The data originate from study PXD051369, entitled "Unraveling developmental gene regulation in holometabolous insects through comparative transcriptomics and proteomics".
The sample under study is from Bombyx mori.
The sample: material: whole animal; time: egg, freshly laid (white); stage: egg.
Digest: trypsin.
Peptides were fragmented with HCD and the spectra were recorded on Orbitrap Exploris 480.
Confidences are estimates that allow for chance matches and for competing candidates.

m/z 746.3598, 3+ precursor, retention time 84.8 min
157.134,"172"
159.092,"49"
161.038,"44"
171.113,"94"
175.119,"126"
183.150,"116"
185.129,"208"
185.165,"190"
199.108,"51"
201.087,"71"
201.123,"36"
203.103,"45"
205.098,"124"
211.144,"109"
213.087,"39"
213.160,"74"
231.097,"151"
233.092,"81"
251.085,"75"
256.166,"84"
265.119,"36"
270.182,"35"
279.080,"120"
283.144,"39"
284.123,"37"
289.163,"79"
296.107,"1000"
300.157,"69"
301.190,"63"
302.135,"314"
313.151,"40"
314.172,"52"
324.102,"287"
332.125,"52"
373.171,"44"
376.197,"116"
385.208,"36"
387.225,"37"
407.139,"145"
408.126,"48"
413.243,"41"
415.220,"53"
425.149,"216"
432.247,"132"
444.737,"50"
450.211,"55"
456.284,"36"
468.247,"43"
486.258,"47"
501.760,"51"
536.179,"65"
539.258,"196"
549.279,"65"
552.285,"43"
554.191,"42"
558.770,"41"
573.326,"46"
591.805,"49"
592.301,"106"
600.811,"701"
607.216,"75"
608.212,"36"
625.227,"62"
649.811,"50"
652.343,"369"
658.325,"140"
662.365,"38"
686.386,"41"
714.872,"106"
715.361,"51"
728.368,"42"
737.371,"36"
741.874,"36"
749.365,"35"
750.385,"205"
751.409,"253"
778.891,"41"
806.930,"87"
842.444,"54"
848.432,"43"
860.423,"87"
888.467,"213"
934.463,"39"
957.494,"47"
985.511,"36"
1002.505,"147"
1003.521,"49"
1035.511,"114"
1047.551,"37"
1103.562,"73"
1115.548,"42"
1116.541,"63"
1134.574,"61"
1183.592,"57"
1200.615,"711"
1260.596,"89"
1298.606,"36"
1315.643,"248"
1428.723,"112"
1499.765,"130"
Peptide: C(cam)YTEAIALDPTNHVLYSNR
Chance of being right: 0.99
Formula: C97H149N27O32S
Calculated mass: 2236.0583 Da
Bond coverage: 17 of 18
Neutral mass: 2236.058 Da
Order not shown by the fragments: C1-Y2
Identified fragments:
* 157.134 = int AI-CO
* 171.113 = int PT-CO
* 175.119 = y1
* 185.129 = int AI
* 185.165 = int VL-CO
* 199.108 = int PT
* 201.087 = int EA
* 203.103 = int TE-CO
* 213.087 = int DP
* 213.160 = int VL
* 231.097 = int TE
* 256.166 = int AIA
* 265.119 = int YT
* 284.123 = int TEA-H2O
* 289.163 = y2
* 296.107 = a2
* 300.157 = int ALD
* 302.135 = int TEA
* 313.151 = int PTN
* 314.172 = int EAI
* 324.102 = b2
* 376.197 = y3
* 385.208 = int EAIA
* 407.139 = b3-H2O
* 413.243 = int IALD
* 415.220 = int TEAI
* 425.149 = b3
* 444.737 = y7^2+
* 450.211 = int PTNH
* 501.760 = y8^2+
* 536.179 = b4-H2O
* 539.258 = y4
* 549.279 = int PTNHV
* 552.285 = y9^2+
* 554.191 = b4
* 591.805 = y10-H2O^2+
* 592.301 = y10-NH3^2+
* 600.811 = y10^2+
* 607.216 = b5-H2O
* 625.227 = b5
* 649.811 = y11-NH3^2+
* 652.343 = y5
* 658.325 = y11^2+
* 662.365 = int PTNHVL
* 714.872 = y12^2+
* 741.874 = y13-NH3^2+
* 750.385 = y13^2+
* 751.409 = y6
* 806.930 = y14^2+
* 842.444 = y15^2+
* 888.467 = y7
* 957.494 = y17^2+
* 1002.505 = y8
* 1103.562 = y9
* 1183.592 = y10-NH3
* 1200.615 = y10
* 1298.606 = y11-NH3
* 1315.643 = y11
* 1428.723 = y12
* 1499.765 = y13